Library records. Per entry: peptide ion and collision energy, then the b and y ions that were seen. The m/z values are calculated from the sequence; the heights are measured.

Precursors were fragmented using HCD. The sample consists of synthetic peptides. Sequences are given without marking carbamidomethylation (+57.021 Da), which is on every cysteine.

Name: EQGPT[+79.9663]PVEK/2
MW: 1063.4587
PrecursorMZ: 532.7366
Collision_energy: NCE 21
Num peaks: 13
147.113 25 y1
258.108 28 b2
276.155 29 y2
315.130 3 b3
375.224 1 y3
375.675 24 y6 2+
404.186 77 y7 2+
468.215 7 y8 2+
472.277 37 y4
653.291 6 y5
750.343 20 y6
807.365 100 y7
918.360 3 b8

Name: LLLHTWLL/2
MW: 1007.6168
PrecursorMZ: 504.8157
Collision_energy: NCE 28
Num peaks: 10
132.102 100 y1
227.175 21 b2
245.186 50 y2
382.726 16 b6 2+
477.318 8 b4
578.366 16 b5
764.445 96 b6
782.456 20 y6
877.529 63 b7
895.540 9 y7

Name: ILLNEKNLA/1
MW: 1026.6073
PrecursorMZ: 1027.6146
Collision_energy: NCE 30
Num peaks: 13
227.175 69 b2
317.182 5 y3
340.259 23 b3
445.277 71 y4
454.302 28 b4
574.320 27 y5
583.345 52 b5
688.362 26 y6
711.440 26 b6
801.446 21 y7
825.483 100 b7
914.531 4 y8
938.567 73 b8

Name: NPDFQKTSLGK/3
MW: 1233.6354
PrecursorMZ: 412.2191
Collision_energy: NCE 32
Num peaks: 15
147.113 25 y1
204.134 100 y2
317.218 38 y3
365.680 4 b6 2+
404.250 76 y4
416.203 1 b7 2+
454.764 5 y8 2+
505.298 63 y5
512.277 8 y9 2+
560.803 10 y10 2+
633.393 8 y6
730.352 2 b6
761.452 3 y7
908.520 3 y8
1023.547 3 y9

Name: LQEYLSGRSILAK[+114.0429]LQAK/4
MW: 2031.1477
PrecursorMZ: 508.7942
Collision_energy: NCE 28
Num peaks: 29
147.113 24 y1
218.150 28 y2
242.150 73 b2
346.208 19 y3
351.219 11 y5 2+
371.193 18 b3
386.737 12 y6 2+
443.279 14 y7 2+
459.293 64 y4
462.612 7 y12 3+
517.767 10 b9 2+
525.295 3 b13 3+
534.256 14 b4
554.661 9 y14 3+
574.309 15 b10 2+
597.676 13 y15 3+
629.355 8 b16 3+
630.851 9 b11 2+
640.362 29 y16 3+
647.340 7 b5
649.899 24 y11 2+
666.370 11 b12 2+
693.415 100 y12 2+
701.430 30 y5
749.957 54 y13 2+
831.489 14 y14 2+
885.552 11 y7
1034.526 5 b9
1147.611 5 b10

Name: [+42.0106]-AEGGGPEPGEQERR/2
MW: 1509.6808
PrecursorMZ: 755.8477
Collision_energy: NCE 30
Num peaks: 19
175.119 16 y1
243.098 4 b2
300.119 7 b3
331.220 10 y2
357.140 9 b4
414.162 11 b5
436.223 100 y7 2+
511.215 1 b6
549.270 9 y9 2+
577.781 8 y10 2+
588.321 7 y4
606.292 7 y11 2+
634.803 53 y12 2+
640.257 3 b7
699.324 7 y13 2+
717.364 1 y5
871.438 10 y7
1097.533 1 y9
1336.576 4 b13